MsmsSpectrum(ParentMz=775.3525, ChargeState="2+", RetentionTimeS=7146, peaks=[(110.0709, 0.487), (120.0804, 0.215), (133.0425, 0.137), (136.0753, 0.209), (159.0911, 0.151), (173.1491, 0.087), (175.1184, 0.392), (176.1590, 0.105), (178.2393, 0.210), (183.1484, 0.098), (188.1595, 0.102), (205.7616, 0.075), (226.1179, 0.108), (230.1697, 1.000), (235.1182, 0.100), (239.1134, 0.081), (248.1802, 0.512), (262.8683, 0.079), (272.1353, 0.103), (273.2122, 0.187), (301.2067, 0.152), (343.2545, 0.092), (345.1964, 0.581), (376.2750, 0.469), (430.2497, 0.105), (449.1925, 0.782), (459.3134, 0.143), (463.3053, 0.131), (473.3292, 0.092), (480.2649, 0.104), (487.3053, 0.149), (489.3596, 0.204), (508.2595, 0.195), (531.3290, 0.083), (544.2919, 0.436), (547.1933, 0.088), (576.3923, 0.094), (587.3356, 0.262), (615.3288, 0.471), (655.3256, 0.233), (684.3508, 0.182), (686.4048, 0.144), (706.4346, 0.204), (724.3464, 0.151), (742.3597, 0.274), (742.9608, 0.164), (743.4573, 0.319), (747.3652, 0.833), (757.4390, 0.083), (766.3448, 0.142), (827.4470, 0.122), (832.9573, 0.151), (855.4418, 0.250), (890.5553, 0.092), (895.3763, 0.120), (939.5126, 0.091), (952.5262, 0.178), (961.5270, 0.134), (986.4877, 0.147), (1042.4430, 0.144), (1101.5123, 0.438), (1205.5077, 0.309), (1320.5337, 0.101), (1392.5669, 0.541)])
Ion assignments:
175.1184	y1
449.1925	y3
895.3763	y7
1042.4430	y8
1205.5077	y9
345.1964	b1
508.2595	b2
655.3256	b3
742.3597	b4
855.4418	b5
986.4877	b6
1101.5123	b7
272.1353	y2-NH3
547.1933	y4-NH3
724.3464	b4-H2O
480.2649	a2
827.4470	a5
766.3448	prec-H2O++
120.0804	immonium F
133.0425	immonium C(cam)
136.0753	immonium Y
230.1697	cleaved tag
First choice: (tmt)-DYFSLMDC(cam)NR
Probability: 0.99
Other contenders: none
Elemental formula: C63[13C]4H101N16[15N]O21S2; Theoretical neutral mass: 1548.6904 Da; Precursor error: +0.0 ppm; Share of listed intensity explained: 42%; Backbone bonds with an ion: 8 of 9; Protein's organism: Felis catus; Residues the ladder does not order: C8-N9

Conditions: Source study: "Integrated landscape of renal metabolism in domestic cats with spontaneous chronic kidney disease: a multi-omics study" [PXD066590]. Species: Felis catus. Sample details: material: kidney cortex. The protein sample was treated with trypsin for digestion. Spectrometer: Orbitrap Fusion Lumos.